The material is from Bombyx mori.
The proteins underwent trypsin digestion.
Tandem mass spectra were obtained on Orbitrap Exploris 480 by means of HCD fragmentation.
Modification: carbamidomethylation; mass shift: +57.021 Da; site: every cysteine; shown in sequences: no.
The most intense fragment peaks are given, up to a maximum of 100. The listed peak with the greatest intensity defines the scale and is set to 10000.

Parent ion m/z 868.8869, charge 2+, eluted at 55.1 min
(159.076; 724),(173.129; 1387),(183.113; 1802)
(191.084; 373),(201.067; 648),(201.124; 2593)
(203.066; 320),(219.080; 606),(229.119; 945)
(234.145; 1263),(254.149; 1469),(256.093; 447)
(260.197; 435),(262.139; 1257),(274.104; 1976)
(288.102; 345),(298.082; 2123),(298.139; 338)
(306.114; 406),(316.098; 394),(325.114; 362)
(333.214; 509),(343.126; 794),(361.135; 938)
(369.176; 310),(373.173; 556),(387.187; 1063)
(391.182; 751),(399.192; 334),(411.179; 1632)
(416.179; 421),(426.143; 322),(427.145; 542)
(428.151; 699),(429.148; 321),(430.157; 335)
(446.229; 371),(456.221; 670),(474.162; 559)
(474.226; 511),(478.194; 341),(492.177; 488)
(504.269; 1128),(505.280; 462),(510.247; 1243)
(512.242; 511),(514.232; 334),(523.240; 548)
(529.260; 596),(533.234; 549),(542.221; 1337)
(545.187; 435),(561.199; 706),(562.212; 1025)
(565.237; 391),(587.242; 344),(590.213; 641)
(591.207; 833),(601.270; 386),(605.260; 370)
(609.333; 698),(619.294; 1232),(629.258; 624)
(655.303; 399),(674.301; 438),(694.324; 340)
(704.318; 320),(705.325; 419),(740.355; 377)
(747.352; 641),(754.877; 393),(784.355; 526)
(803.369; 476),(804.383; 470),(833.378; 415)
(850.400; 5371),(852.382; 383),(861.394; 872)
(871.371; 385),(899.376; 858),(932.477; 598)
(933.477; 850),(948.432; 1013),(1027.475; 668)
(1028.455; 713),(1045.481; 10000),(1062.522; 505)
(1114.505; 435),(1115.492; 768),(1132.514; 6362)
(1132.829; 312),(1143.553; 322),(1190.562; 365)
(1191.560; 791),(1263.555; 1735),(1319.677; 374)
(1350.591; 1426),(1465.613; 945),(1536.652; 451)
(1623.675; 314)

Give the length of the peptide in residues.
The peptide has 16 residues.

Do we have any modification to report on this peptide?
No reportable modification.

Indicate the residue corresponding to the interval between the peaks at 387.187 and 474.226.
Subtraction gives 87.039, which matches the residue mass of serine (S) (87.032).

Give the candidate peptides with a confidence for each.
LSADSMSPSNQDLEDK
Probability correct: 99%
Not ruled out: none in contention

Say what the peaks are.
262.139 y2 | 391.182 y3 | 504.269 y4 | 619.294 y5 | 747.352 y6 | 861.394 y7 | 948.432 y8 | 1045.481 y9 | 523.240 y9^2 | 1132.514 y10 | 1263.555 y11 | 1350.591 y12 | 1465.613 y13 | 1536.652 y14 | 1623.675 y15 | 201.124 b2 | 387.187 b4 | 474.226 b5 | 605.260 b6 | 373.173 y3-H2O | 1027.475 y9-H2O | 1028.455 y9-NH3 | 514.232 y9-H2O^2 | 1114.505 y10-H2O | 1115.492 y10-NH3 | 183.113 b2-H2O | 254.149 b3-H2O | 369.176 b4-H2O | 173.129 a2 | 159.076 int SA | 191.084 int SM-CO | 203.066 int DS | 219.080 int SM | 229.119 int DL | 256.093 int SAD-H2O | 274.104 int SAD | 288.102 int SMS-H2O | 306.114 int SMS | 361.135 int SADS | 542.221 int PSNQD | 655.303 int PSNQDL

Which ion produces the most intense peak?
Assignment for m/z 1045.481: y9, i.e. the last 9 residues (PSNQDLEDK), charge 1+.

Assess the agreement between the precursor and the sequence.
By calculation the m/z is 868.8858, which means an error of +1.3 ppm.

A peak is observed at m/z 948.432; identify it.
What appears at m/z 948.432 is y8, namely the last 8 residues (SNQDLEDK), charge 1+.

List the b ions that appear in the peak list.
b2, b4, b5 and b6.